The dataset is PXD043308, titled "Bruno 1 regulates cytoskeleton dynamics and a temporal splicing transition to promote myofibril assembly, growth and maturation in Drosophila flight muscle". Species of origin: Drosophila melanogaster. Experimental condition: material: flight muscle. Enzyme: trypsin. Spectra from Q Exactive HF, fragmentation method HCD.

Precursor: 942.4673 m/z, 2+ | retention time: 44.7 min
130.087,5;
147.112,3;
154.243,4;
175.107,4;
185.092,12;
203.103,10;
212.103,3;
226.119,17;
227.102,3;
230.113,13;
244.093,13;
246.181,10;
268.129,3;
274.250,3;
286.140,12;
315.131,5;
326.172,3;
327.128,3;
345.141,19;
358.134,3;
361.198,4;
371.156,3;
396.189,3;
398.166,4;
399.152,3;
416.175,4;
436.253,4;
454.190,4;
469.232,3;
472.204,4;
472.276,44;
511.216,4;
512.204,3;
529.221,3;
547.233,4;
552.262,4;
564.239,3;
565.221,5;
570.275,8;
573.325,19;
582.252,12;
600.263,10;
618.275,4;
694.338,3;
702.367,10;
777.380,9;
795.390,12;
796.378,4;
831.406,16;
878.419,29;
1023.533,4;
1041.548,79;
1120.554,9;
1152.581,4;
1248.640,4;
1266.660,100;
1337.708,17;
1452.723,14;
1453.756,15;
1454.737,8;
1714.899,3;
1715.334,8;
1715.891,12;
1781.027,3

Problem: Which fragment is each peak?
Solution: 147.112 -> y1; 246.181 -> y2; 472.276 -> y4; 573.325 -> y5; 702.367 -> y6; 831.406 -> y7; 1041.548 -> y9; 1266.660 -> y11; 1337.708 -> y12; 1452.723 -> y13; 203.103 -> b2; 547.233 -> b5; 618.275 -> b6; 130.087 -> y1-NH3; 1023.533 -> y9-H2O; 1152.581 -> y10-NH3; 1248.640 -> y11-H2O; 185.092 -> b2-H2O; 286.140 -> b3-H2O; 529.221 -> b5-H2O; 600.263 -> b6-H2O; 175.107 -> a2; 212.103 -> TQ-H2O internal; 226.119 -> PQ internal; 227.102 -> PE internal; 230.113 -> TQ internal; 244.093 -> QD internal; 315.131 -> QDA internal; 326.172 -> PEV internal; 327.128 -> TQD-H2O internal; 345.141 -> TQD internal; 416.175 -> TQDA internal; 436.253 -> PQPI internal; 469.232 -> PIEE internal; 570.275 -> PIEET internal; 694.338 -> PQPIEE internal

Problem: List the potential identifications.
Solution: TTTQDAPQPIEETPEVK
Match probability: 99%

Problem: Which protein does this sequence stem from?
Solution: LP06106p (Dmel\CG1850, A1Z6W6), residues 214 to 230.